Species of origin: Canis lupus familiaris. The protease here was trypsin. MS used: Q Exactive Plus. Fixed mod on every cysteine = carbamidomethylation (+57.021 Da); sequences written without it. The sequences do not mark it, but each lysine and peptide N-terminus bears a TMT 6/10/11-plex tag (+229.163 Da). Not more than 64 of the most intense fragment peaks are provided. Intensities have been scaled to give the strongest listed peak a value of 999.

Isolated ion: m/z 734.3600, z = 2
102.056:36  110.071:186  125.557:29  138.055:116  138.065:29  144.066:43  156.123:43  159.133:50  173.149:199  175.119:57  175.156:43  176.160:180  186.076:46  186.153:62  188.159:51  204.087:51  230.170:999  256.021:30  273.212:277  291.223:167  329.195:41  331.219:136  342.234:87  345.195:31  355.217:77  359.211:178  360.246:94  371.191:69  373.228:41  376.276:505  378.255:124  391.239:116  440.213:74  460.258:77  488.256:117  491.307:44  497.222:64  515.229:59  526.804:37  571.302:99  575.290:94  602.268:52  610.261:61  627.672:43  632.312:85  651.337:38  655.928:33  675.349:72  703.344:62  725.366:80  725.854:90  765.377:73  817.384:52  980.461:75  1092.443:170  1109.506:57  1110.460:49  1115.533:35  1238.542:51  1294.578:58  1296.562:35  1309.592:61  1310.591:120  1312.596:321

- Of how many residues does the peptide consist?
  It contains 9 residues.

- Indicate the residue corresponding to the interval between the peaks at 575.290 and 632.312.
  Gap 57.022: glycine (G), residue mass 57.021.

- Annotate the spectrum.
  * 376.276 = y1
* 491.307 = y2
* 651.337 = y3
* 765.377 = y4
* 980.461 = y7
* 1109.506 = y8
* 359.211 = b1
* 488.256 = b2
* 575.290 = b3
* 632.312 = b4
* 703.344 = b5
* 817.384 = b6
* 1092.443 = b8
* 331.219 = a1
* 460.258 = a2
* 675.349 = a5
* 725.366 = parent-18^2+
* 725.854 = parent-17^2+
* 102.056 = imm(E)
* 230.170 = tag ion

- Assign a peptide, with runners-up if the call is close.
  EESGANCDK [almost certain, 99%]